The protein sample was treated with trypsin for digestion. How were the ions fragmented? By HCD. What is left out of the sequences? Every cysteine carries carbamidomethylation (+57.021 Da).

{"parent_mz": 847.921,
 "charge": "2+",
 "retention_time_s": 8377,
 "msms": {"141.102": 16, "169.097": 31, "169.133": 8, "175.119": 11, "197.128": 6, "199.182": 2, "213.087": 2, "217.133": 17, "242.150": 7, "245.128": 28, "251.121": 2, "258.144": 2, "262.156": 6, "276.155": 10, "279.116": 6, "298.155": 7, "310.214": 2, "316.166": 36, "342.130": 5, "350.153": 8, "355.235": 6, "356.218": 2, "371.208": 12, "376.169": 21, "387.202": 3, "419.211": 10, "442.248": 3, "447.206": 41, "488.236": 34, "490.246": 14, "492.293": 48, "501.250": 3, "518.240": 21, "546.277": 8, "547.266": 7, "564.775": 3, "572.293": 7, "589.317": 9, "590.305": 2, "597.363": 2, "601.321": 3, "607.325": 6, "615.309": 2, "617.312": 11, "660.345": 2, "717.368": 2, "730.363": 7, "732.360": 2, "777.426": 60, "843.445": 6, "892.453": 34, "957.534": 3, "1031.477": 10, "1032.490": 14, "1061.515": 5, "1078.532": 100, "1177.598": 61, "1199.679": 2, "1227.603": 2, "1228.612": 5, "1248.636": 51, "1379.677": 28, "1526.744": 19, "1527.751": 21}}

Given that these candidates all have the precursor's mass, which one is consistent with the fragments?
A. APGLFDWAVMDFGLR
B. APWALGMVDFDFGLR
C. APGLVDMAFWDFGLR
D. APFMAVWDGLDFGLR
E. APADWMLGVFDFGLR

Selected: D, APFMAVWDGLDFGLR.

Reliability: 99%
Peak annotations:
mz,ion
1078.532,y9
1177.598,y10
777.426,y7
1248.636,y11
492.293,y4
447.206,b4
316.166,b3
892.453,y8
169.097,b2
245.128,int(PF)
1379.677,y12
376.169,int(PFM)
518.240,b5
1527.751,y13 M+1
1526.744,y13
217.133,int(PF-CO)
141.102,a2
490.246,a5
175.119,y1
617.312,b6
419.211,a4
589.317,a6
350.153,int(FMA)
546.277,int(PFMAV)
298.155,b3-H2O
607.325,y5
279.116,int(FM)
251.121,int(FM-CO)
Probably mixed in: IASGAM(+15.99)LGADQPVILQLLEIPDEK/3 at m/z 846.46, with y2 276.155, y4 488.236, y5 601.321, y6 730.363, y7 843.445, b11 1031.477, b13 1227.603